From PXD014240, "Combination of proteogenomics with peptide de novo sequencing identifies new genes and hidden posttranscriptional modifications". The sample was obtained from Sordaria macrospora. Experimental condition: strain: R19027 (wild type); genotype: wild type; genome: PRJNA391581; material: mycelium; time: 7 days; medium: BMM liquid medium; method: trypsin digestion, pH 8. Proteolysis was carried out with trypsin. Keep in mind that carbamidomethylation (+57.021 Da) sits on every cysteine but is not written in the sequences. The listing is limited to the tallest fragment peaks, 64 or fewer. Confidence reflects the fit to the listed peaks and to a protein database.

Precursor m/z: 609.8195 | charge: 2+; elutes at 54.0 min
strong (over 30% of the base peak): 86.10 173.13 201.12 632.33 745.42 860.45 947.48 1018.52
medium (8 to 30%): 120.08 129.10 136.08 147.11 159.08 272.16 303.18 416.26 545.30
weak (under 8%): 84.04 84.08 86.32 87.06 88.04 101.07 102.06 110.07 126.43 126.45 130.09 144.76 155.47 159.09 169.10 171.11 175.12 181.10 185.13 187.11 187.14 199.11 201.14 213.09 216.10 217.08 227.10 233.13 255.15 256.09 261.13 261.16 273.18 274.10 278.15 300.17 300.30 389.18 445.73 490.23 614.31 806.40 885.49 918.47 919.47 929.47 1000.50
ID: SLASDLSELGAR
P(correct): 99%
PTMs: none | Precursor error: -0.6 ppm | Explained intensity: 77% | Backbone bonds with an ion: 9 of 11 | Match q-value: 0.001 | Protein: PX domain-containing protein (SMACR_00076, A0A8S8ZIT5) | Protein's organism: Sordaria macrospora | Peptide ends: one end was not made by the enzyme
Identified fragments: Imm-E-H2O 84.04, Imm-L/I 86.10, Imm-D 88.04, Imm-E 102.06, internal AS 159.08, internal LG 171.11, a(2) 173.13, y(1) 175.12, internal LA 185.13, b(2) 201.12, internal SE 217.08, internal ASD-H2O 256.09, b(3) 272.16, internal ASD 274.10, y(3) 303.18, y(4) 416.26, y(5) 545.30, y(6) 632.33, y(7) 745.42, y(8) 860.45, y(9)-H2O 929.47, y(9) 947.48, y(10)-H2O 1000.50, y(10) 1018.52